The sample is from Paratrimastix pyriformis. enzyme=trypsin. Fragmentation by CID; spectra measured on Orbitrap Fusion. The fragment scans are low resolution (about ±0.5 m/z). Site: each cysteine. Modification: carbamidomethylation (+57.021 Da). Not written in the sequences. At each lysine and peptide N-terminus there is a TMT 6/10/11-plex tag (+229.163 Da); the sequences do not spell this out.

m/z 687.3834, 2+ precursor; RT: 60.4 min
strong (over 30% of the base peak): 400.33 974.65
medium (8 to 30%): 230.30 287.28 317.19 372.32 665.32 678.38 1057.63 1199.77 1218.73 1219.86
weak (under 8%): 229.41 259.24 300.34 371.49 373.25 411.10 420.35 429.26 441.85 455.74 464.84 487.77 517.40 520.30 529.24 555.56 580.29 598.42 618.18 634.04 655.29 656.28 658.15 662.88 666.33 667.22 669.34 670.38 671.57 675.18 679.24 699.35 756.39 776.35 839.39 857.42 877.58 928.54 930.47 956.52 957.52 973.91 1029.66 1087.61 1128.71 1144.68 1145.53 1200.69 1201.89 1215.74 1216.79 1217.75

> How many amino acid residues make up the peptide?
Its length is 12 residues.

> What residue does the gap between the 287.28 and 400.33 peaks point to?
The gap equals 113.05 and corresponds to leucine or isoleucine (L/I), which has a residue mass of 113.08.

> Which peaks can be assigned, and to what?
317.19 y3 +AAR
517.40 y5 +AE
776.35 y8 +TGT
877.58 y9 +T
974.65 y10 +P
1087.61 y11 +L
287.28 b1 +G
400.33 b2 +L
598.42 b4 +PT
699.35 b5 +T
756.39 b6 +G
857.42 b7 +T
928.54 b8 +A
1057.63 b9 +E
1128.71 b10 +A
1199.77 b11 +A
429.26 y4-NH3
956.52 y10-H2O
259.24 a1
372.32 a2
671.57 a5
678.38 precursor-H2O(2+)
1200.69 b11 M+1

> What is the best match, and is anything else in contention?
1. GLPTTGTAEAAR, very high, 99%